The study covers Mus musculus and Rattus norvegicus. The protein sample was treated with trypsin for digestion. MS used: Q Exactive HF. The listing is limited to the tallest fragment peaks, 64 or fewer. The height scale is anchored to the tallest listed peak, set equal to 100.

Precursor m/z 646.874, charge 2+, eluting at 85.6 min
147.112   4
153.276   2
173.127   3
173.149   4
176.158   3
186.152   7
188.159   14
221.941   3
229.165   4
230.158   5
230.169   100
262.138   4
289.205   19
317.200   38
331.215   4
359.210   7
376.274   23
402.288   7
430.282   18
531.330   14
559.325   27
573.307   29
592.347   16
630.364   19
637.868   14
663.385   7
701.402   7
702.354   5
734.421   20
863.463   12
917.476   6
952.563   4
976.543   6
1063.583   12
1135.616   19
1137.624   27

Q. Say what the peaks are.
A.
tag ion 230.169
a1 289.205
b1 317.200
y1 376.274
a2 402.288
b2 430.282
a3 531.330
b3 559.325
y3 592.347
b4 630.364
precursor-H2O²⁺ 637.868
y4 663.385
b5 701.402
y5 734.421
y6 863.463
b7 917.476
y7 976.543

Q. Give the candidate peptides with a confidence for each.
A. {"(tmt)-SLEAASEK(tmt)": "99%"}

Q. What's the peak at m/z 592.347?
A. Peak at m/z 592.347, assigned y3: the last 3 residues (SEK), charge 1+.